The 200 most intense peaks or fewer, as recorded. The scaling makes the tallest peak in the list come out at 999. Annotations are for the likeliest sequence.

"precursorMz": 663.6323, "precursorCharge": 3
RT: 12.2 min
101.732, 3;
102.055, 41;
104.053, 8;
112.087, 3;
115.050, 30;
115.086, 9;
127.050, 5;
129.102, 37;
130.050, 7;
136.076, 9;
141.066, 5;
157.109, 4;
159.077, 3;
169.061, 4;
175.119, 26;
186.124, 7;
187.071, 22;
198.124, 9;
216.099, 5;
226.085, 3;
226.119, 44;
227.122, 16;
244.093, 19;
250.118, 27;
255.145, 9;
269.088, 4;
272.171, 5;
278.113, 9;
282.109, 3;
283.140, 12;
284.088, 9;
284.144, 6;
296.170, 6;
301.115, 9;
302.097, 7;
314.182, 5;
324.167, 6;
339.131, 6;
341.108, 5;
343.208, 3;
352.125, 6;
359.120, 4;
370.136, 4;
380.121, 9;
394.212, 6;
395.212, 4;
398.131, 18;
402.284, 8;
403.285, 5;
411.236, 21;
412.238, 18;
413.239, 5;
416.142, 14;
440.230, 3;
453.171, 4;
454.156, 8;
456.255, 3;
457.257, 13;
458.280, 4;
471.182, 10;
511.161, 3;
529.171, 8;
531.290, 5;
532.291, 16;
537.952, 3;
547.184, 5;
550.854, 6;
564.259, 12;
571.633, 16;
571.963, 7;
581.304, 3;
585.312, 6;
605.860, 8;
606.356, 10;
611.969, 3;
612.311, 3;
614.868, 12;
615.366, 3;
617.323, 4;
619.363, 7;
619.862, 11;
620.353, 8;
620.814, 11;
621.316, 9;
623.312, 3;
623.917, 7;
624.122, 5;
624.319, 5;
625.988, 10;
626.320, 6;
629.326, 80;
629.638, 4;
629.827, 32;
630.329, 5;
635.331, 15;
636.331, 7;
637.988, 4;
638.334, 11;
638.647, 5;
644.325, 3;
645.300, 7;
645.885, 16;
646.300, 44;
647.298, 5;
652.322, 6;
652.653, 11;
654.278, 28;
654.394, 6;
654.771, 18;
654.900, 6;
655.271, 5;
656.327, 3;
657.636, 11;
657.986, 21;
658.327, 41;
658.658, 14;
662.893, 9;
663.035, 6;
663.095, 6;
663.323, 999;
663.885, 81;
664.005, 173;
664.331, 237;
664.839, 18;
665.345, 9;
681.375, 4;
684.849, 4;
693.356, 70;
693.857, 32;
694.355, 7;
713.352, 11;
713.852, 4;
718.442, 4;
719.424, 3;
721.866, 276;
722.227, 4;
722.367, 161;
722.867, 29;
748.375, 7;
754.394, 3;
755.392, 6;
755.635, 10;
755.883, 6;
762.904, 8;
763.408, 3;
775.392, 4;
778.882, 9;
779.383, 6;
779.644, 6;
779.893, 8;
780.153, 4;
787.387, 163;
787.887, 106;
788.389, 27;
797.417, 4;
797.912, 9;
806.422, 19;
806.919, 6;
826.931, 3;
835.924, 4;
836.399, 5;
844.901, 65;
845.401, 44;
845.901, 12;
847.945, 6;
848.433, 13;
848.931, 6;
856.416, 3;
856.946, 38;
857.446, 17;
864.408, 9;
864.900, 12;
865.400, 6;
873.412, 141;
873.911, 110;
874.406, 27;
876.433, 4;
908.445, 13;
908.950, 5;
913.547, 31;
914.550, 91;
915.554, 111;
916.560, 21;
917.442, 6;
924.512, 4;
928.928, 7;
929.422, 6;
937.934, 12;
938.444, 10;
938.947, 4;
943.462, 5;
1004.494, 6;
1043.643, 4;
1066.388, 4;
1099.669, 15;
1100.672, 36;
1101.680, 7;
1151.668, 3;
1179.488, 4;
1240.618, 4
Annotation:
102.055,E immonium
104.053,M immonium
112.087,R-NH3 immonium
115.050,b2+
136.076,Y immonium
157.109,y1-H2O+
159.077,internal GE-CO
169.061,internal GE-H2O
175.119,y1+
187.071,internal GE
216.099,a3+
226.085,b3-H2O+
226.119,internal GAP
227.122,internal GAP isotope
244.093,b3+
255.145,y2-NH3+
272.171,y2+
283.140,internal NAP
284.088,internal EGD-H2O
301.115,b4+
302.097,internal EGD
343.208,y3+
359.120,internal GEGD
398.131,b5-H2O+
416.142,b5+
440.230,y4-NH3+
457.257,y4+
529.171,b6-H2O+
547.184,b6+
585.312,y5+
620.814,y10-NH3++
621.316,y10-NH3++ isotope
629.326,y10++
629.827,y10++ isotope
630.329,y10++ 2nd isotope
656.327,y11-NH3++
657.636,parent-H2O+++
684.849,y12-NH3++
693.356,y12++
693.857,y12++ isotope
694.355,y12++ 2nd isotope
713.352,y13-NH3++
713.852,y13-NH3++ isotope
721.866,y13++
722.367,y13++ isotope
722.867,y13++ 2nd isotope
748.375,y6+
778.882,y14-NH3++
779.383,y14-NH3++ isotope
787.387,y14++
787.887,y14++ isotope
788.389,y14++ 2nd isotope
844.901,y15++
845.401,y15++ isotope
845.901,y15++ 2nd isotope
864.408,y16-H2O++
864.900,y16-NH3++
865.400,y16-NH3++ isotope
873.412,y16++
873.911,y16++ isotope
874.406,y16++ 2nd isotope
876.433,y7+
928.928,y17-H2O++
937.934,y17++
938.444,y17++ isotope
938.947,y17++ 2nd isotope
1004.494,y8+
1240.618,y10-NH3+
Call: GGEGDMGGAPRQQYQNAPR (confidence 90%)
PTMs: none | Explained intensity: 40% | Bonds covered: 15 of 18 | From protein: Single-stranded DNA-binding protein (Amuc_1863, B2UN66) | Residues: 111-129

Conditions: Taxon: Akkermansia muciniphila ATCC BAA-835. Experimental condition: strain: MucT (ATCC BAA-835); material: cells; medium: basal medium; treatment: vehicle control; time: 21 h. Proteolysis: trypsin. MS/MS on Orbitrap Exploris 480, fragmentation by HCD.